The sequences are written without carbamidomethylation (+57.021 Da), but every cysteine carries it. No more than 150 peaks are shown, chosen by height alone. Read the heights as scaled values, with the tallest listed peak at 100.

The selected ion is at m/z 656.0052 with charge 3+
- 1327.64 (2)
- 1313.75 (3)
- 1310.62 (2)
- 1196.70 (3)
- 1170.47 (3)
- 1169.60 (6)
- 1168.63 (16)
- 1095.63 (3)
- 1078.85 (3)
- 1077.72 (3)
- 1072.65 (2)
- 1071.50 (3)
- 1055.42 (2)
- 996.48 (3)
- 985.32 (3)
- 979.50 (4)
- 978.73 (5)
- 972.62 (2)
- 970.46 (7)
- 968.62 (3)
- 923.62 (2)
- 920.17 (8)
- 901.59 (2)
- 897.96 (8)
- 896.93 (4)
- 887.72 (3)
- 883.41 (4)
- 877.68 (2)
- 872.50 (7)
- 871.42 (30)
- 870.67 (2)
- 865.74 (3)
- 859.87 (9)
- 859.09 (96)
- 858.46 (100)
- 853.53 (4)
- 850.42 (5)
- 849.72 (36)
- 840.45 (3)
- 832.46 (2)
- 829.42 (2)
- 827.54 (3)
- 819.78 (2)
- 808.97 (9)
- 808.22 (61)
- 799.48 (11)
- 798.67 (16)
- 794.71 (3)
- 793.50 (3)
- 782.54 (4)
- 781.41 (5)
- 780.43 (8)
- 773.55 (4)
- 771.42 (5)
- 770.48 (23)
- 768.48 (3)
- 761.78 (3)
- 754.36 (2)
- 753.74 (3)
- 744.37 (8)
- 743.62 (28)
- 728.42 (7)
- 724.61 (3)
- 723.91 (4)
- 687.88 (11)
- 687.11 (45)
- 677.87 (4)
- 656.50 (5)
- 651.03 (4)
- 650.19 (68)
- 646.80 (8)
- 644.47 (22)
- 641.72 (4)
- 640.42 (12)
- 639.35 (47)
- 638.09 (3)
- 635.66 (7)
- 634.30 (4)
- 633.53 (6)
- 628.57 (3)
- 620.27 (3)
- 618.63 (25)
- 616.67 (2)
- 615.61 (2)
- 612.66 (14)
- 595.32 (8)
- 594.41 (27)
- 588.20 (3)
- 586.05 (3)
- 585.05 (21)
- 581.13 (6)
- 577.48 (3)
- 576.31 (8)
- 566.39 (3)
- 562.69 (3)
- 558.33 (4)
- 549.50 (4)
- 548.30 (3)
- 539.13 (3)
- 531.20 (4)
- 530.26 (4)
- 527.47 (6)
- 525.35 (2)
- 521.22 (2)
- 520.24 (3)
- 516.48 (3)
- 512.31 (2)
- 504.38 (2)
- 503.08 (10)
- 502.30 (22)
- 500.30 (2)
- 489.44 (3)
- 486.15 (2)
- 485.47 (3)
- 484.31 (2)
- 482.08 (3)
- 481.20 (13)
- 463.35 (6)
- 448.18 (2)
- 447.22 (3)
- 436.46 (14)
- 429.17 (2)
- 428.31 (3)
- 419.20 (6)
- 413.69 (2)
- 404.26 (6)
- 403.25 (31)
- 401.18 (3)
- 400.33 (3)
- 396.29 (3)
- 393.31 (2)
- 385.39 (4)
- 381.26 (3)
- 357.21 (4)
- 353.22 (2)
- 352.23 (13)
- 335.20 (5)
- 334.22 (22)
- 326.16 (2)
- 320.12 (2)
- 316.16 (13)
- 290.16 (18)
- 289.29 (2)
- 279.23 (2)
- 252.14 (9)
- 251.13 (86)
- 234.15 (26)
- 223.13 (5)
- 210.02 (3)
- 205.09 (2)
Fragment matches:
289.29 y(2)
403.25 y(3)
502.30 y(4)
639.35 y(5)
871.42 y(7)
436.46 y(7)(2+)
970.46 y(8)
1071.50 y(9)
1168.63 y(10)
585.05 y(10)(2+)
687.11 y(12)(2+)
743.62 y(13)(2+)
808.22 y(14)(2+)
858.46 y(15)(2+)
618.63 y(16)(3+)
251.13 b(2)
352.23 b(3)
481.20 b(4)
594.41 b(5)
996.48 b(9)
1095.63 b(10)
1196.70 b(11)
1327.64 b(12)
234.15 b(2)-NH3
334.22 b(3)-H2O
780.43 b(7)-H2O
770.48 y(6) or a(7)
650.19 parent-H2O(3+)
353.22 b(3) iso1
404.26 y(3) iso1
482.08 b(4) iso1
595.32 b(5) iso1
640.42 y(5) iso1
781.41 b(7)-H2O iso1
872.50 y(7) iso1
1072.65 y(9) iso1
1169.60 y(10) iso1
Matches:
1. LHTELGFPTVTMHVNNR (confidence 99%)
PTMs: none | Molecular formula: C86H136N26O25S | Calculated monoisotopic mass: 1964.9891 Da | Mass error: +2.4 ppm | Explained intensity: 56% | Bonds covered: 14 of 16 | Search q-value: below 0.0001

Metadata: Sample origin: Cutibacterium granulosum DSM 20700. Digestion protease: trypsin. The spectra come from Orbitrap Fusion Lumos, and fragmentation was by CID. Fragment m/z values are accurate only to about 0.5.